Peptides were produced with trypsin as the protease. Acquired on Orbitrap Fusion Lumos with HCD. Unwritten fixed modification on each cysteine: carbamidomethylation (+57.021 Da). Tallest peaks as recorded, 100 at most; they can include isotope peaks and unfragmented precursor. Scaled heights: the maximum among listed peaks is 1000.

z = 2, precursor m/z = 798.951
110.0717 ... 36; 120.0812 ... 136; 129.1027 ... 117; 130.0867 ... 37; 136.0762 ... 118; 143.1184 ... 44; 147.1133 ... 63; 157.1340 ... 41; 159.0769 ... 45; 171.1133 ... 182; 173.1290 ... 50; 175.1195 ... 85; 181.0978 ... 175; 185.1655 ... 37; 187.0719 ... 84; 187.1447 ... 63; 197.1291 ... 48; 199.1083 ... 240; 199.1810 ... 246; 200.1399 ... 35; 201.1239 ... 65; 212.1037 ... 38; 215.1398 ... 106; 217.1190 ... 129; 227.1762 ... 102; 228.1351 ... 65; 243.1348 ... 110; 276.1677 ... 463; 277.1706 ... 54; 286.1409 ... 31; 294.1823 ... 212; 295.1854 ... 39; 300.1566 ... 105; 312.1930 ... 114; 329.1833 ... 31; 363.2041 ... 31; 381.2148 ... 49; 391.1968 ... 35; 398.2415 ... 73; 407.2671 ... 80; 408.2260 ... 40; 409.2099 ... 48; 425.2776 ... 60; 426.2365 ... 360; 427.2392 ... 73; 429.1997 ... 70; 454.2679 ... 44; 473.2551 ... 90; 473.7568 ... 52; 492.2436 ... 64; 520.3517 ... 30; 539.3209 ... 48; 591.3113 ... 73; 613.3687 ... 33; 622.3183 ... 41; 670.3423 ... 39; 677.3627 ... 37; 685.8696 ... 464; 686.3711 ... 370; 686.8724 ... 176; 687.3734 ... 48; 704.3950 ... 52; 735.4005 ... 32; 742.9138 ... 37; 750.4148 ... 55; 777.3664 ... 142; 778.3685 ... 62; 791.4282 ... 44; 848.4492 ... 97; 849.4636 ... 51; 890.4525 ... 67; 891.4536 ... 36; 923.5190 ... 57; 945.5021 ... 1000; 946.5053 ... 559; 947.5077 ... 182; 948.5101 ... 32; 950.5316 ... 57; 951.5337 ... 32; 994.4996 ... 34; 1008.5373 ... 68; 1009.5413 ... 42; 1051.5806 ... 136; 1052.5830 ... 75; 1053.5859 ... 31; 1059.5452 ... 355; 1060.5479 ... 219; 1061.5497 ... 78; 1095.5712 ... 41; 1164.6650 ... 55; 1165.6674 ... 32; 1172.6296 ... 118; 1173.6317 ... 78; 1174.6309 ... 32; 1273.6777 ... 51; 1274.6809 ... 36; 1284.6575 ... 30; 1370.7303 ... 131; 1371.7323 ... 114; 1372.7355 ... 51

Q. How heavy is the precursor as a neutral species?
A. 1595.887 Da, which is the difference m/z − 1.00728 multiplied by 2.

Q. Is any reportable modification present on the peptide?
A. No reportable modification.

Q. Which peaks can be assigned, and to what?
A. {"175.12": "y1 +R", "276.17": "y2 +T", "391.20": "y3 +D", "492.24": "y4 +T", "591.31": "y5 +V", "704.40": "y6 +I", "791.43": "y7 +S", "848.45": "y8 +G", "945.50": "y9 +P", "473.26": "y9^2", "1059.55": "y10 +N", "1172.63": "y11 +L", "1273.68": "y12 +T", "1370.73": "y13 +P", "685.87": "y13^2", "227.18": "b2 +IL", "425.28": "b4 +PT", "677.36": "y13-NH3^2", "407.27": "b4-H2O", "520.35": "b5-H2O", "199.18": "a2", "171.11": "PT-CO internal", "173.13": "SI-CO internal", "181.10": "PT-H2O internal", "187.14": "TL-CO internal", "197.13": "TL-H2O internal", "199.11": "PT internal", "200.14": "LN-CO internal", "201.12": "SI internal", "212.10": "NP internal", "215.14": "TL internal", "228.14": "LN internal", "294.18": "LPT-H2O internal", "312.19": "LPT internal", "329.18": "TLN internal", "426.24": "PTLN internal", "454.27": "PGSIV internal", "277.17": "y2 iso1", "295.19": "LPT-H2O internal iso1", "427.24": "PTLN internal iso1", "473.76": "y9^2 iso1", "686.37": "y13^2 iso1", "686.87": "y13^2 iso2", "687.37": "y13^2 iso3", "946.51": "y9 iso1", "947.51": "y9 iso2", "948.51": "y9 iso3", "1060.55": "y10 iso1", "1061.55": "y10 iso2", "1173.63": "y11 iso1", "1174.63": "y11 iso2", "1274.68": "y12 iso1", "1371.73": "y13 iso1", "1372.74": "y13 iso2"}

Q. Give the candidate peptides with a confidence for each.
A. ILPTLNPGSIVTDTR (prob. 99%)

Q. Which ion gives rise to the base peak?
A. Peak m/z 945.5021 -> y9: the last 9 residues (PGSIVTDTR), charge 1+.

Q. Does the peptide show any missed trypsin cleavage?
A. No site was missed.